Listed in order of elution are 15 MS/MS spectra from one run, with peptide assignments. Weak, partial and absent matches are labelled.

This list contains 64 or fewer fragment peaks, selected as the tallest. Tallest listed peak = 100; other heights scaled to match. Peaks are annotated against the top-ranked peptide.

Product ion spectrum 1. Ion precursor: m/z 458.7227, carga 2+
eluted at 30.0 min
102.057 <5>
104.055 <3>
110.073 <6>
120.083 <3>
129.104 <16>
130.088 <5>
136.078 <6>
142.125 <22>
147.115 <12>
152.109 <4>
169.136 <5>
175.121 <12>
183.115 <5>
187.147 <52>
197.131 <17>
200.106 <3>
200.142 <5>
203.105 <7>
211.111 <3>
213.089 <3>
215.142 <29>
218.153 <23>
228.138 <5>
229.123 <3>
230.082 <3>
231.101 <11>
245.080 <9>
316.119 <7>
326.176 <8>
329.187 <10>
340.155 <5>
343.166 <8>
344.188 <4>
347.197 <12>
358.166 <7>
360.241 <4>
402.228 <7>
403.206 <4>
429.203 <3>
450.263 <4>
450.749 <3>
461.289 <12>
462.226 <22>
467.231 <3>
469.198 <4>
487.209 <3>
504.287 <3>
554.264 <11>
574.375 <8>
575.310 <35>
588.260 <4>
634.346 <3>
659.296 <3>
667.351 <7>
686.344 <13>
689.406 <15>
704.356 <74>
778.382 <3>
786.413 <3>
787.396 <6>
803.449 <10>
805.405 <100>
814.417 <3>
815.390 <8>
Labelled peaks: no ion series assigned
ID: not identified

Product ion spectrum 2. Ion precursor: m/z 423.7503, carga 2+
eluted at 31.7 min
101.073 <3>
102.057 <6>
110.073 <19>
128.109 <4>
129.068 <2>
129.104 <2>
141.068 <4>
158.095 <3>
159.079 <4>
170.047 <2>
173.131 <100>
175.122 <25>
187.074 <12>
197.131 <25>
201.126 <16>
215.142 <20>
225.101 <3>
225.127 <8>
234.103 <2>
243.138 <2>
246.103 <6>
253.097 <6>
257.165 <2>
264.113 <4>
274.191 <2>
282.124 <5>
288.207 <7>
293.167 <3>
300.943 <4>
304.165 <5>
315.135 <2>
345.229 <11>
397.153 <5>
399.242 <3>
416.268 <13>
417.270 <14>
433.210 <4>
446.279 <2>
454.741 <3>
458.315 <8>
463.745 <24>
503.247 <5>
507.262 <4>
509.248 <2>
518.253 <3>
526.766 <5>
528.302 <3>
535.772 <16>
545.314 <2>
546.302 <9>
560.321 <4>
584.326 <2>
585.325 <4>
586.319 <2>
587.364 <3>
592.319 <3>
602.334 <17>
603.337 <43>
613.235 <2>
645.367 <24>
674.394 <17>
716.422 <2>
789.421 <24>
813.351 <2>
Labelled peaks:
m/z 173.131: a2
m/z 175.122: y1
m/z 645.367: y5
m/z 201.126: b2
m/z 102.057: imm E
m/z 304.165: y2
m/z 433.210: y3
m/z 158.095: y1-NH3
ID: TVVIEER as its M+1 isotope - probable

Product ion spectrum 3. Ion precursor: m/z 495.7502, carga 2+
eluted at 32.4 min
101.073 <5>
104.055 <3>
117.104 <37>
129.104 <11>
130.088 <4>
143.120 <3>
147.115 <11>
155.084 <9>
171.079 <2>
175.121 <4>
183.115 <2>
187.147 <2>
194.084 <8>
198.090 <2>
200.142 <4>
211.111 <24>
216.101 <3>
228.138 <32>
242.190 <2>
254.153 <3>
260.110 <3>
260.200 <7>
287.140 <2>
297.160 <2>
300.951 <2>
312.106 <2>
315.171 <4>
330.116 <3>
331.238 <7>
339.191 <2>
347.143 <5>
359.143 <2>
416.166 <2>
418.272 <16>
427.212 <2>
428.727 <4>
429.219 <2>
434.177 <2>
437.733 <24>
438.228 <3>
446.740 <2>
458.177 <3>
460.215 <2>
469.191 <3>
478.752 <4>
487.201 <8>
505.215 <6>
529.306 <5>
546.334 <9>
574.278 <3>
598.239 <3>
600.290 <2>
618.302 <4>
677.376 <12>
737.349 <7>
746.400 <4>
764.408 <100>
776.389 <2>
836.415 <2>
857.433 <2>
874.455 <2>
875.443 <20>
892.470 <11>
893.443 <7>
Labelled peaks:
m/z 155.084: b2
m/z 737.349: y5
m/z 893.443: y7
m/z 175.121: y1
m/z 574.278: y4
m/z 254.153: b3
m/z 836.415: y6
m/z 427.212: y3
ID: PGVYFHDR - probable

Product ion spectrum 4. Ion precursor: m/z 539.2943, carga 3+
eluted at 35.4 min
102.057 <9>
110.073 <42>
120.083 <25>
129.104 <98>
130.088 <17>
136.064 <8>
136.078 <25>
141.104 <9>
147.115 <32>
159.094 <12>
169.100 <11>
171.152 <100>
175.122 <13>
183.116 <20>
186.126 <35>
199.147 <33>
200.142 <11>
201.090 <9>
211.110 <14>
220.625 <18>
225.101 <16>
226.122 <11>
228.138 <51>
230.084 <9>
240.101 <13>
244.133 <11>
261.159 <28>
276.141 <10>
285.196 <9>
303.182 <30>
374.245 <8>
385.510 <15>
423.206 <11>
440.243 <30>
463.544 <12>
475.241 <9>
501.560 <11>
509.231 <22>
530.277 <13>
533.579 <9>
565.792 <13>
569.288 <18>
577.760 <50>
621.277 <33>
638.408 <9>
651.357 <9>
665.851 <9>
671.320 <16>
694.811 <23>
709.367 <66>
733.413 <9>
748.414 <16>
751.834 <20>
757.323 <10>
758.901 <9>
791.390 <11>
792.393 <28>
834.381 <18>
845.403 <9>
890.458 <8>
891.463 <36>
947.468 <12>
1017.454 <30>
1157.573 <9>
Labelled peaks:
m/z 171.152: a2
m/z 129.104: y1-H2O
m/z 709.367: y13²⁺
m/z 110.073: imm H
m/z 199.147: b2
m/z 147.115: y1
m/z 261.159: y2
m/z 136.078: imm Y
m/z 130.088: y1-NH3
m/z 748.414: y7
m/z 565.792: y10²⁺
m/z 244.133: y2-NH3
m/z 758.901: y14²⁺
m/z 665.851: y12²⁺
m/z 374.245: y3
ID: VVSSITSH(+57.02)GPGYLNK - uncertain

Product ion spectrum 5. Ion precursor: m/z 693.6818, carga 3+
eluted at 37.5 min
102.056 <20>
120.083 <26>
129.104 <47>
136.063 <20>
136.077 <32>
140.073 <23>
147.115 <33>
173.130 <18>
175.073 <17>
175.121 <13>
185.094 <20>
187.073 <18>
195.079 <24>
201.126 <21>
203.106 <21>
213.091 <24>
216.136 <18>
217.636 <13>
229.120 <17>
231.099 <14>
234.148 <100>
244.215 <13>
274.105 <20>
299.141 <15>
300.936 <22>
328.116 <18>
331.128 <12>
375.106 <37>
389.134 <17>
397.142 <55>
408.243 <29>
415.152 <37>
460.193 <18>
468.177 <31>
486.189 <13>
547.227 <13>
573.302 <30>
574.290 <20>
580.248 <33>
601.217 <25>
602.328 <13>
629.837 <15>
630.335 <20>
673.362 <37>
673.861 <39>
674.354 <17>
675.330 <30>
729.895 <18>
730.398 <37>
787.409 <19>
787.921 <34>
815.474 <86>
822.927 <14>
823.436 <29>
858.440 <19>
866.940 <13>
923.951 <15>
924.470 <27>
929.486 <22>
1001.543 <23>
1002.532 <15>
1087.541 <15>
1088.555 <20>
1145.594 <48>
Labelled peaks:
m/z 815.474: y8
m/z 1145.594: y12
m/z 129.104: y1-H2O
m/z 673.861: y14²⁺ M+1
m/z 730.398: y15²⁺ M+1
m/z 415.152: b4-H2O
m/z 673.362: y14²⁺
m/z 147.115: y1
m/z 573.302: y12²⁺
m/z 408.243: y8²⁺
m/z 601.217: b6-H2O
m/z 213.091: b2-H2O
m/z 1001.543: y10
m/z 203.106: a2
m/z 1088.555: y11
m/z 102.056: a1
m/z 630.335: y6-NH3
m/z 274.105: int(DSA)
m/z 787.409: y16²⁺
m/z 328.116: b3-H2O
m/z 729.895: y15²⁺
m/z 389.134: int(DSAD)
m/z 923.951: y19²⁺
m/z 629.837: y13²⁺
m/z 822.927: y17²⁺
m/z 231.099: b2
m/z 486.189: b5-H2O
m/z 331.128: int(GSGE)
ID: ETDSADISIGSGEPASDVAKK as its M+2 isotope - secure

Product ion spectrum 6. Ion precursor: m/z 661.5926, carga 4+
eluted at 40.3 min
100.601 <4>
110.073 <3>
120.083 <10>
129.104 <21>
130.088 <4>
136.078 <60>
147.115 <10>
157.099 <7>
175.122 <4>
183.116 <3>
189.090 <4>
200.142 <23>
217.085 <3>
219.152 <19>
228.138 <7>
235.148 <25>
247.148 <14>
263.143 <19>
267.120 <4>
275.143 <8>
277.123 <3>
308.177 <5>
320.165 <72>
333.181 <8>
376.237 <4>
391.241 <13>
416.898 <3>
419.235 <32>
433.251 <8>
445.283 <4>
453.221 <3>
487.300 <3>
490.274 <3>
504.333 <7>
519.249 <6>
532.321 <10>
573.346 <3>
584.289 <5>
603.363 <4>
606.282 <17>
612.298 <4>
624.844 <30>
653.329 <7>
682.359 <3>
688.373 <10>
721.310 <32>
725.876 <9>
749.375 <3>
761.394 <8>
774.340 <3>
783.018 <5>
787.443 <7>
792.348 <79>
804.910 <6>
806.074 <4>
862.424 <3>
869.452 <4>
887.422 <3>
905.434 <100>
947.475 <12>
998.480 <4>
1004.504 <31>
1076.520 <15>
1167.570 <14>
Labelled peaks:
m/z 624.844: y10²⁺
m/z 200.142: a2
m/z 725.876: y12²⁺
m/z 761.394: y13²⁺
m/z 228.138: b2
m/z 804.910: y14²⁺
m/z 806.074: y22³⁺
m/z 175.122: y1
m/z 998.480: y18²⁺
m/z 682.359: y11²⁺
m/z 110.073: imm H
m/z 416.898: y10³⁺
m/z 862.424: y15²⁺
m/z 749.375: y20³⁺
ID: NIVAHLASNN(+0.98)SASDPMLENRPVHR - favoured; or NIVAHLASN(+0.98)NSASDPMLENRPVHR - outside chance

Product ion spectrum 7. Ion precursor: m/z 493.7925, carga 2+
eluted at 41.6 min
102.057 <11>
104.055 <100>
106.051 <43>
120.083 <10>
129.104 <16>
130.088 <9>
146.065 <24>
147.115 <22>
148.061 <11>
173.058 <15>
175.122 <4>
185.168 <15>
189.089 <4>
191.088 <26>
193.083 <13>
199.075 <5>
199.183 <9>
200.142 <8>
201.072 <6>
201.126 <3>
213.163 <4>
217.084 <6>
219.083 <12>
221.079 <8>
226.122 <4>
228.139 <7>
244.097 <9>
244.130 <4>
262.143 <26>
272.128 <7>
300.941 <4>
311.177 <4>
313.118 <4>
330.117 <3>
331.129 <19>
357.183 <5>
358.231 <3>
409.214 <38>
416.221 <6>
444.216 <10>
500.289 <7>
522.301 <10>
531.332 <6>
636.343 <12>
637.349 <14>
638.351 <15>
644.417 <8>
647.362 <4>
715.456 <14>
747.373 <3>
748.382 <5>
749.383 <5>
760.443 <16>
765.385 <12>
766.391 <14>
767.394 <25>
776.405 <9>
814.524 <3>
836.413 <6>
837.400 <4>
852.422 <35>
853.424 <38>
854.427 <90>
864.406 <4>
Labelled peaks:
m/z 173.058: b1
m/z 715.456: y6
m/z 102.057: imm E
m/z 644.417: y5
m/z 272.128: b2
m/z 531.332: y4
m/z 175.122: y1
m/z 244.130: a2
m/z 358.231: y6²⁺
m/z 814.524: y7
ID: (+43.01)-EVALDIKR - uncertain

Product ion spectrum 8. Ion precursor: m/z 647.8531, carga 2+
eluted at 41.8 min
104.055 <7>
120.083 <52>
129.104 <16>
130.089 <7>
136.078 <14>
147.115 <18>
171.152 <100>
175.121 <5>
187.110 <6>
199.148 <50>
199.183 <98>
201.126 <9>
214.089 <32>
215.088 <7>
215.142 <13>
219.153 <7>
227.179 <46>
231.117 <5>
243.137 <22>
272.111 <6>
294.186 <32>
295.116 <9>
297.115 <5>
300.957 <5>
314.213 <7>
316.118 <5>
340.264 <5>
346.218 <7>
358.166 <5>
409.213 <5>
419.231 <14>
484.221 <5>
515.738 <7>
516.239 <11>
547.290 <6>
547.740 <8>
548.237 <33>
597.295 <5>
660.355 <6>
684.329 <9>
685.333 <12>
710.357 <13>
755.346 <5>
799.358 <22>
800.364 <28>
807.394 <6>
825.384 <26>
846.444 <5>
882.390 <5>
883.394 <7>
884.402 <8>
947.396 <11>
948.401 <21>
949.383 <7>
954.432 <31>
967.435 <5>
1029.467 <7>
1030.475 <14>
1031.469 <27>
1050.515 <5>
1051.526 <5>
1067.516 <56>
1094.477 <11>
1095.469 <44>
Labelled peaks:
m/z 199.183: a2
m/z 1067.516: y10
m/z 227.179: b2
m/z 954.432: y9
m/z 825.384: y8
m/z 147.115: y1
m/z 129.104: y1-H2O
m/z 136.078: imm Y
m/z 419.231: y5
m/z 710.357: y7
m/z 201.126: y2-NH3
m/z 130.089: y1-NH3
m/z 547.290: y6
m/z 358.166: int(LED)
m/z 340.264: b3
ID: LILEDYQGGSAK as its M+1 isotope - secure

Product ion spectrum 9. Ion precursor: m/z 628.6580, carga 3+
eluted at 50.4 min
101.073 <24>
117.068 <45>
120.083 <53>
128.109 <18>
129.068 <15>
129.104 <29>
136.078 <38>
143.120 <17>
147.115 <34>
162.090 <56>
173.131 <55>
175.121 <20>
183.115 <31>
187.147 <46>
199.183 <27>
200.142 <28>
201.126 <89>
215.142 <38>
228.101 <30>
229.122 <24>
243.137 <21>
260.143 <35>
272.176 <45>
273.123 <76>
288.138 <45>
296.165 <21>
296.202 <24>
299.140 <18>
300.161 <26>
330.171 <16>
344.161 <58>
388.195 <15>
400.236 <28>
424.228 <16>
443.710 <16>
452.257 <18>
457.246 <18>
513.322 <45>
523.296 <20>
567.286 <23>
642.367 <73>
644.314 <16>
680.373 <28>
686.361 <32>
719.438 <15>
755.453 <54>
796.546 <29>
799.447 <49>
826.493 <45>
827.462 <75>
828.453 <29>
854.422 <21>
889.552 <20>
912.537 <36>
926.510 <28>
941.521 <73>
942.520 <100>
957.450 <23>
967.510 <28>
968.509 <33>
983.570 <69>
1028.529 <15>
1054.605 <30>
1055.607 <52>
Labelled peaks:
m/z 201.126: y2-NH3
m/z 120.083: imm F
m/z 147.115: y1
m/z 129.104: y1-H2O
m/z 680.373: y6
m/z 926.510: y8
m/z 200.142: y2-H2O
m/z 101.073: imm Q
m/z 957.450: b9
m/z 567.286: y5
m/z 452.257: y4
m/z 644.314: b6
m/z 443.710: b8²⁺
ID: GRDLSDNQAVFIDFSAK as its M+1 isotope - probable

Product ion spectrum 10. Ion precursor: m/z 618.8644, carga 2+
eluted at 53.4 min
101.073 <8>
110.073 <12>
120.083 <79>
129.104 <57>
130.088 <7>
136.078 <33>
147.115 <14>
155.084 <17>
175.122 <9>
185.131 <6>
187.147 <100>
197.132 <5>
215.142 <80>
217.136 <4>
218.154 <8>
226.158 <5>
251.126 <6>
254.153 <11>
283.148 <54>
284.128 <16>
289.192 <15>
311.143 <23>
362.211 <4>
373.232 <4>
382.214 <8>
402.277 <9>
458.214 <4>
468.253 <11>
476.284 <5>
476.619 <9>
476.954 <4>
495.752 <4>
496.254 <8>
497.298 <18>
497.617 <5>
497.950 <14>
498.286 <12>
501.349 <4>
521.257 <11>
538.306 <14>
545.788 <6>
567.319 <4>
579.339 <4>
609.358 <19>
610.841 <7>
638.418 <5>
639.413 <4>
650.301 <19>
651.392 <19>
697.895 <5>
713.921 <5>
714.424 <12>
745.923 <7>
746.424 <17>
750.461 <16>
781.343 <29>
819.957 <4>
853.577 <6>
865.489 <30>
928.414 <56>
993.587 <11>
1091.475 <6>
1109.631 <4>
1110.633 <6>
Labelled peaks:
m/z 215.142: a2
m/z 136.078: imm Y
m/z 865.489: y7
m/z 609.358: precursor-H2O²⁺
m/z 651.392: y5
m/z 497.298: y8²⁺
m/z 750.461: y6
m/z 538.306: y4
m/z 468.253: b4-H2O
m/z 993.587: y8
m/z 175.122: y1
m/z 567.319: b5-H2O
ID: EIKDVLSYLR as its M+1 isotope - secure

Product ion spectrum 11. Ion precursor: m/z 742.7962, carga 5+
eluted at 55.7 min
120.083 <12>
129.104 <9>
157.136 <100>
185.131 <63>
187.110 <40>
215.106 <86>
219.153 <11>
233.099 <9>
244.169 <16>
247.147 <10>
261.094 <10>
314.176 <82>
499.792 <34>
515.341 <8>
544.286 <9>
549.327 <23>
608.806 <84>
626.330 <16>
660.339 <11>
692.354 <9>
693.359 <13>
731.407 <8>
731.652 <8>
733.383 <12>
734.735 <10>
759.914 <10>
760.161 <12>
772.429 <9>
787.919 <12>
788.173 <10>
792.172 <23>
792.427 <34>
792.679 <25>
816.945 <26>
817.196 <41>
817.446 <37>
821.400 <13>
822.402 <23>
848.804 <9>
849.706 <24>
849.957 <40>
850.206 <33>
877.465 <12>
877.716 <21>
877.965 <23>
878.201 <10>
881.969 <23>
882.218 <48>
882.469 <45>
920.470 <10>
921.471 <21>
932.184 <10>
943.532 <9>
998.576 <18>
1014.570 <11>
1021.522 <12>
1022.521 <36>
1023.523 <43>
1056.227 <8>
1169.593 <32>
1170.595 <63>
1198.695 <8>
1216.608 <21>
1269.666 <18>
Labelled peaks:
m/z 157.136: a2
m/z 314.176: b3
m/z 185.131: b2
m/z 499.792: y8²⁺
m/z 549.327: y9²⁺
m/z 998.576: y8
m/z 660.339: y5
m/z 734.735: y20³⁺
m/z 544.286: b5
m/z 772.429: y21³⁺
ID: ALEMVEDGAHLIDIGGISTRPGYSEVPLKEELNR as its M+1 isotope - uncertain

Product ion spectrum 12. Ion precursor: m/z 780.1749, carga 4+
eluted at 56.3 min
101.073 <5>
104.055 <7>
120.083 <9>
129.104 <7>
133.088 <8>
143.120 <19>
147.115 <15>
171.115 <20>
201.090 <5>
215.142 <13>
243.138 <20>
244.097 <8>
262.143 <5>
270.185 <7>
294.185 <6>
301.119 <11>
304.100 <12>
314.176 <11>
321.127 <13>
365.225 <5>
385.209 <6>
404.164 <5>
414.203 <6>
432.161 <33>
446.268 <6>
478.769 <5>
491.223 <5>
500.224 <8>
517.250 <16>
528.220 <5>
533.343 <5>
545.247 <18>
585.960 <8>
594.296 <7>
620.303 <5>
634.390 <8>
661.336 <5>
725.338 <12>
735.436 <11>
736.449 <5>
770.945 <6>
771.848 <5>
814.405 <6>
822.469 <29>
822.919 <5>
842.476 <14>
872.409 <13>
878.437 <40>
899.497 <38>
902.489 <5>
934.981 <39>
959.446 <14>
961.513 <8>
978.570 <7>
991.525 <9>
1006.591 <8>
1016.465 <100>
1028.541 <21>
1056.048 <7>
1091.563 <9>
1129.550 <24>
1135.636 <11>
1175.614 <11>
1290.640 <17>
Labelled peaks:
m/z 878.437: b16²⁺
m/z 934.981: b17²⁺
m/z 822.469: y8
m/z 147.115: y1
m/z 314.176: int(IEA)
m/z 735.436: y7
m/z 1135.636: y11
m/z 1091.563: b20²⁺
m/z 991.525: b18²⁺
m/z 634.390: y6
m/z 1006.591: y10
m/z 585.960: b16³⁺
m/z 129.104: y1-H2O
m/z 1056.048: b19²⁺
m/z 814.405: b15²⁺
m/z 478.769: b9²⁺
m/z 101.073: imm Q
ID: RIEAVTSQAAYAHDNQLIEALSTTATTLK as its M+1 isotope - probable

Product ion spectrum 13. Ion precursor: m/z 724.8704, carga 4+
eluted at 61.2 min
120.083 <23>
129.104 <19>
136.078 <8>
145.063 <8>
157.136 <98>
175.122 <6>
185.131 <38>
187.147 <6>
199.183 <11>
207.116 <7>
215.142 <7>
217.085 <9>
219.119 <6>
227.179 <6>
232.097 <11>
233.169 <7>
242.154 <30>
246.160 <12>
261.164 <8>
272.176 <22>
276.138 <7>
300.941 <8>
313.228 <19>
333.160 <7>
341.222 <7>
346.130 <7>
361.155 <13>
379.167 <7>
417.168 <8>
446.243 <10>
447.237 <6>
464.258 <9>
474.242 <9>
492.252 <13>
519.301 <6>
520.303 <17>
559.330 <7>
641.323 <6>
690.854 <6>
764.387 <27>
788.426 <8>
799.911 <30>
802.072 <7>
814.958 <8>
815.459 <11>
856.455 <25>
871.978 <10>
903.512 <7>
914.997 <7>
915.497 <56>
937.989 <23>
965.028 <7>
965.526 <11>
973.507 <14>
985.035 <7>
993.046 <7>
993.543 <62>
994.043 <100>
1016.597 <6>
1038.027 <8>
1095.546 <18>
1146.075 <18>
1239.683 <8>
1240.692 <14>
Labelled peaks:
m/z 799.911: y13²⁺
m/z 764.387: y12²⁺
m/z 856.455: y14²⁺
m/z 120.083: imm F
m/z 937.989: y15²⁺
m/z 272.176: y2
m/z 1146.075: y19²⁺
m/z 1095.546: y18²⁺
m/z 973.507: y16²⁺
m/z 361.155: b4-H2O
m/z 492.252: b5
m/z 232.097: b3
m/z 474.242: b5-H2O
m/z 464.258: a5
m/z 1038.027: y17²⁺
m/z 136.078: imm Y
m/z 145.063: b2
m/z 417.168: int(TDEA)
m/z 802.072: y20³⁺
m/z 379.167: b4
m/z 346.130: int(TDE)
m/z 690.854: y11²⁺
m/z 641.323: y10²⁺
m/z 175.122: y1
ID: SGSFLITDEAYLAFVHETERDIEPR as its M+1 isotope - secure

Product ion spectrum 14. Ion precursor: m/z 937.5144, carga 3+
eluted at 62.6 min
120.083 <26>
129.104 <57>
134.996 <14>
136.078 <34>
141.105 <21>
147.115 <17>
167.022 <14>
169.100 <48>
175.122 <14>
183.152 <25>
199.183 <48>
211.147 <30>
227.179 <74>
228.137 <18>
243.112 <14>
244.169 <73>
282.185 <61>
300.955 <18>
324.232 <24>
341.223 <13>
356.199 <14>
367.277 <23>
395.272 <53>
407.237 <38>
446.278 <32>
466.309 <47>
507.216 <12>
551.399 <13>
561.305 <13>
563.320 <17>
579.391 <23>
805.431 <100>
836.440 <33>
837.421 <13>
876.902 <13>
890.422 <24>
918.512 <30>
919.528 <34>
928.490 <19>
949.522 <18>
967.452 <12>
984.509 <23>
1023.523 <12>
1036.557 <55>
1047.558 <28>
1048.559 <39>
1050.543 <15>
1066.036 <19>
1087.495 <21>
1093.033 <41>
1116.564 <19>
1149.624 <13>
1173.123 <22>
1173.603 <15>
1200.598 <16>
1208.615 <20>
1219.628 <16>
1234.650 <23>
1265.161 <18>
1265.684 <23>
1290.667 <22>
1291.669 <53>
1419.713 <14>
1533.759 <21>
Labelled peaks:
m/z 244.169: y2
m/z 282.185: b3
m/z 129.104: y1-H2O
m/z 1036.557: y9
m/z 395.272: b4
m/z 169.100: b2
m/z 466.309: b5
m/z 407.237: y3
m/z 136.078: imm Y
m/z 836.440: y7
m/z 120.083: imm F
m/z 324.232: int(PIL)
m/z 984.509: y17²⁺
m/z 367.277: a4
m/z 579.391: b6
m/z 1173.123: y20²⁺
m/z 141.105: a2
m/z 1208.615: y21²⁺
m/z 1116.564: y19²⁺
m/z 1066.036: y18²⁺
m/z 1265.161: y22²⁺
m/z 949.522: y8
m/z 563.320: y5
m/z 147.115: y1
m/z 551.399: a6
m/z 1149.624: y10
ID: APILALTYNKEAFN(+0.98)NLSLSWGVYPK - uncertain; or APILALTYN(+0.98)KEAFNNLSLSWGVYPK - outside chance; or APILALTYNKEAFNN(+0.98)LSLSWGVYPK - outside chance

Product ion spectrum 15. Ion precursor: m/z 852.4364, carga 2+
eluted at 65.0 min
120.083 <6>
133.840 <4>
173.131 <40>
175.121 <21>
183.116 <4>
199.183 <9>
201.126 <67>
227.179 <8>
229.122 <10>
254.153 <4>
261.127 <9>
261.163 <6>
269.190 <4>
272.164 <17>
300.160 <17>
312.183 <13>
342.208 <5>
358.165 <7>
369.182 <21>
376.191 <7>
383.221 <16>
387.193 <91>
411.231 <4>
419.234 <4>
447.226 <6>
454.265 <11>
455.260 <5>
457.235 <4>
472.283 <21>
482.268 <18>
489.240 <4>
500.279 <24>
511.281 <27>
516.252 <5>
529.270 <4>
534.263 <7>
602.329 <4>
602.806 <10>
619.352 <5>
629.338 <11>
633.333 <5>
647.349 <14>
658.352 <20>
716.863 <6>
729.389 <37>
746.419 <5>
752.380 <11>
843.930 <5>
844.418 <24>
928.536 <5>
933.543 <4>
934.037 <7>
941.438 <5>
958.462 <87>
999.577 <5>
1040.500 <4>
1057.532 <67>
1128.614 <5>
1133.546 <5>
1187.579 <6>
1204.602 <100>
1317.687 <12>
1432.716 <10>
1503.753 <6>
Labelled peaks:
m/z 1204.602: y11
m/z 387.193: b4
m/z 958.462: y9
m/z 201.126: b2
m/z 1057.532: y10
m/z 173.131: a2
m/z 729.389: y7
m/z 511.281: y5
m/z 844.418: y8
m/z 500.279: b5
m/z 472.283: a5
m/z 175.121: y1
m/z 369.182: b4-H2O
m/z 658.352: y6
m/z 482.268: b5-H2O
m/z 272.164: b3
m/z 300.160: int(LAD)
m/z 383.221: y3
m/z 647.349: b6
m/z 312.183: y2
m/z 1317.687: y12
m/z 752.380: y14²⁺
m/z 629.338: b6-H2O
m/z 1432.716: y13
m/z 602.806: y11²⁺
m/z 229.122: int(DI)
m/z 376.191: int(DIF)
m/z 1503.753: y14
m/z 120.083: imm F
m/z 1187.579: y11-NH3
m/z 716.863: y13²⁺
m/z 261.163: int(IF)
m/z 941.438: y9-NH3
m/z 746.419: b7
m/z 619.352: a6
m/z 843.930: precursor-NH3²⁺
m/z 529.270: y10²⁺
m/z 183.116: b2-H2O
m/z 1040.500: y10-NH3
m/z 254.153: b3-H2O
ID: SLADIFVNDAFGAAHR - secure

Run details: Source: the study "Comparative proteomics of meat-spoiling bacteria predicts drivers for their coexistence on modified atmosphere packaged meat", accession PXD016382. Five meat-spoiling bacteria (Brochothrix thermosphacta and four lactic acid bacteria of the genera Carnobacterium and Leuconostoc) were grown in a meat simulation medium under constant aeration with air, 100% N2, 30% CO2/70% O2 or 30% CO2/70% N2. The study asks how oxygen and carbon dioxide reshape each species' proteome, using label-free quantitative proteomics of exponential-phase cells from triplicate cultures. Conditions of this sample: material: bacterial cells; medium: meat simulation medium; time: exponential growth phase. Peptides were generated by digestion with trypsin. Peptides were fragmented with HCD and the spectra were recorded on Q Exactive HF-X.